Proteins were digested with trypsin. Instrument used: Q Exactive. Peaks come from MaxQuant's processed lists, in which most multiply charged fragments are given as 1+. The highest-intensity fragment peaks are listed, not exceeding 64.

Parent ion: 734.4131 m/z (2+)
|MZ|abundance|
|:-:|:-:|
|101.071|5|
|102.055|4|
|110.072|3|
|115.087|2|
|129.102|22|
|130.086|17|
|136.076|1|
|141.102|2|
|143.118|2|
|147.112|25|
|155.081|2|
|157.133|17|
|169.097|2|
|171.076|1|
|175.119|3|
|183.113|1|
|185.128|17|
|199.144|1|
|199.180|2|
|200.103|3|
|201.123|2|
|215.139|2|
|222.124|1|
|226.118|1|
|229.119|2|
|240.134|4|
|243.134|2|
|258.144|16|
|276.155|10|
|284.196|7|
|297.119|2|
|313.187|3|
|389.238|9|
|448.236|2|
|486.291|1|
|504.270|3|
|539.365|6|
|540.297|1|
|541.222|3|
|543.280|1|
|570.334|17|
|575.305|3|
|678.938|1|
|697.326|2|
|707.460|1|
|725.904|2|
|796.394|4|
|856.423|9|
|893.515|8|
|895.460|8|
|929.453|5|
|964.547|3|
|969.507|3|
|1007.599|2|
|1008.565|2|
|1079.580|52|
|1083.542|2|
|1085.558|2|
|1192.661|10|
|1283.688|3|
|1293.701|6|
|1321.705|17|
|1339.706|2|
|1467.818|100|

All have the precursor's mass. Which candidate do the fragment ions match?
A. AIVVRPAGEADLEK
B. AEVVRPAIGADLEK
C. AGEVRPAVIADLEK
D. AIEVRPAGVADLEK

A. For the b and y ions, the match counts are 19 for A, 11 for B, 11 for C and 13 for D.

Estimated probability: 99%
Peak assignments: 102.06 [imm E] | 129.10 [y1-H2O] | 130.09 [y1-NH3] | 141.10 [internal PA-CO] | 147.11 [y1] | 157.13 [a2] | 169.10 [internal PA] | 185.13 [b2] | 199.14 [internal VV] | 201.12 [internal DL-CO] | 215.14 [internal LE-CO] | 226.12 [internal PAG] | 229.12 [internal DL] | 243.13 [internal LE] | 258.14 [y2-H2O] | 276.16 [y2] | 284.20 [b3] | 389.24 [y3] | 504.27 [y4] | 539.37 [b5] | 540.30 [b11++] | 541.22 [internal PAGEAD] | 543.28 [y10++] | 575.31 [y5] | 707.46 [b7] | 725.90 [p-NH3++] | 893.52 [b9] | 929.45 [y9] | 964.55 [b10] | 1079.58 [b11] | 1085.56 [y10] | 1192.66 [b12] | 1283.69 [y12] | 1321.71 [b13] | 1467.82 [p]